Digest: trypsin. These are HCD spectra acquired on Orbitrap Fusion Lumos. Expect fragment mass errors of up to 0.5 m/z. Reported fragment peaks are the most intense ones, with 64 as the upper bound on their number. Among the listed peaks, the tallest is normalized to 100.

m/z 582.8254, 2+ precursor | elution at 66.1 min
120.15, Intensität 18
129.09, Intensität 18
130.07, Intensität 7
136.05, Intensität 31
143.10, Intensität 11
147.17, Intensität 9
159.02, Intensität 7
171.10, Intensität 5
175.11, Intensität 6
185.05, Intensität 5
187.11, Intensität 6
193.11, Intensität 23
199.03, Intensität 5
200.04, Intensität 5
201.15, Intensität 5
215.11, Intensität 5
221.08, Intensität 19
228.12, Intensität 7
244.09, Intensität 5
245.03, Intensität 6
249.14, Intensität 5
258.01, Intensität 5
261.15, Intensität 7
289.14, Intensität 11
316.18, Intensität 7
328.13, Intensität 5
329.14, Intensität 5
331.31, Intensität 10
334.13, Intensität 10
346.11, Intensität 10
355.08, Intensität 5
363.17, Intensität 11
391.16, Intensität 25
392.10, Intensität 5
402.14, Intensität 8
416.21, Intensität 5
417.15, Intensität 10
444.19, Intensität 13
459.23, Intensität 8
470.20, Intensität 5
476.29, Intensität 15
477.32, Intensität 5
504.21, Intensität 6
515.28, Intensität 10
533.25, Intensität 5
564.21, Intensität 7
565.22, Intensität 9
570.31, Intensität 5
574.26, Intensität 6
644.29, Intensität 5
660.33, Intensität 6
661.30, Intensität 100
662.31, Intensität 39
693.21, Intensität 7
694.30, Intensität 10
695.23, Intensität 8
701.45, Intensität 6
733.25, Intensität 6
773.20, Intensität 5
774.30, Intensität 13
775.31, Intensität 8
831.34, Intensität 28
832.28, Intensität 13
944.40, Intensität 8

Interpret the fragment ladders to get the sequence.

The precursor at m/z 582.8254, charge 2+, has a neutral mass of 1163.636 Da.

y-ion series, C-terminus onward, starting at 19.018 (water plus a proton):
y1 147.17: +128.15 = K/Q
y3 346.11: +198.94 = maybe A + K/Q; order not shown
y4 417.15: +71.04 = A
y5 564.21: +147.06 = F
y6 661.30: +97.09 = P
y7 774.30: +113.00 = L/I
y8 831.34: +57.04 = G
y9 944.40: +113.06 = L/I
Gap from the last y ion to MH+: 220.24 = maybe G + Y; order not shown

b ladder (N-terminus first), start = proton (1.007):
b2 221.08: +220.07 = maybe G + Y; order not shown
b3 334.13: +113.05 = L/I
b4 391.16: +57.03 = G
b5 504.21: +113.05 = L/I

Together the steps give [220.07]LGLPFA[198.94](K/Q), with each open stretch written as its mass. Each L may be isoleucine.

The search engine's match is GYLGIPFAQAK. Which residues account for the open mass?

GY accounts for the 220.07 gap (calc. 220.085).
QA accounts for the 198.94 gap (calc. 199.096).
The peptide's calculated mass is 1163.634 Da.

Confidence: 0.99
Fragment matches: 661.30 (y6); 662.31 (y6 isotope); 136.05 (Imm-Y); 831.34 (y8); 391.16 (b4); 193.11 (a2); 221.08 (b2); 120.15 (Imm-F); 129.09 (y1-H2O); 832.28 (y8 isotope); 774.30 (y7); 363.17 (a4); 417.15 (y4); 331.31 (y6++); 334.13 (b3); 346.11 (y3); 147.17 (y1); 944.40 (y9); 775.31 (y7 isotope); 316.18 (b3-H2O); 564.21 (y5); 504.21 (b5); 329.14 (y3-NH3); 200.04 (y2-H2O); 644.29 (y6-NH3); 328.13 (y3-H2O); 392.10 (b4 isotope); 416.21 (y8++)